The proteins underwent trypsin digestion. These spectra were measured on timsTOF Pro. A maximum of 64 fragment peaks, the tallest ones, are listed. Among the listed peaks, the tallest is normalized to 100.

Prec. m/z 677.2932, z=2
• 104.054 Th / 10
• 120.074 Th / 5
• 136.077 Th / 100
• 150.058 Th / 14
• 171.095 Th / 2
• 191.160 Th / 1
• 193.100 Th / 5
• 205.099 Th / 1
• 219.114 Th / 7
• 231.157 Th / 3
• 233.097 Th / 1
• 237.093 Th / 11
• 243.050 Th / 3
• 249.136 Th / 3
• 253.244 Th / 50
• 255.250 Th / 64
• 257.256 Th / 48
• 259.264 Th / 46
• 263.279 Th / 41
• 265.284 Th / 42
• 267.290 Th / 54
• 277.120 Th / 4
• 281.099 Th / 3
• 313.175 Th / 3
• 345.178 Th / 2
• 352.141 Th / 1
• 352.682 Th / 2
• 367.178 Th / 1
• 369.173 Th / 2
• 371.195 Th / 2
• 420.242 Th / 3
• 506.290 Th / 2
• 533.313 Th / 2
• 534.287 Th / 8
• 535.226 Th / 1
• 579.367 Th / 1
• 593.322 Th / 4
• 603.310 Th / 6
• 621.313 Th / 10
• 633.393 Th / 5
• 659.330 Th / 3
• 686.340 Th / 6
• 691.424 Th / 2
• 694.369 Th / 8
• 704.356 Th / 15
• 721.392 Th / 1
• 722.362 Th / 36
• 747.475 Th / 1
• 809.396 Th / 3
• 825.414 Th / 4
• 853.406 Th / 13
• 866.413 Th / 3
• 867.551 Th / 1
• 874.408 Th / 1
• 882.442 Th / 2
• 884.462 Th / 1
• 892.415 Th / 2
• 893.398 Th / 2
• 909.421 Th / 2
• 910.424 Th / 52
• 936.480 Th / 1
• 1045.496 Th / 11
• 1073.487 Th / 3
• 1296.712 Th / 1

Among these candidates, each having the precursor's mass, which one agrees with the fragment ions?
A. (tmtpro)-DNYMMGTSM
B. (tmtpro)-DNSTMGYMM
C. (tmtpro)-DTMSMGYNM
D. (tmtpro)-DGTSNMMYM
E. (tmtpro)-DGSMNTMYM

Answer B: (tmtpro)-DNSTMGYMM. Per candidate, the matched b and y ions number 4 for A, 9 for B, 2 for C, 3 for D and 3 for E.

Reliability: 99%
Matched peaks: Imm-M at 104.054 | Imm-Y at 136.077 | y1 at 150.058 | y2 at 281.099 | b1 at 420.242 | a2 at 506.290 | b2 at 534.287 | a3 at 593.322 | b3-H2O at 603.310 | b3 at 621.313 | a4 at 694.369 | b4-H2O at 704.356 | b4 at 722.362 | b5 at 853.406 | b6-H2O at 892.415 | b6-NH3 at 893.398 | b6 at 910.424 | a7 at 1045.496 | b7 at 1073.487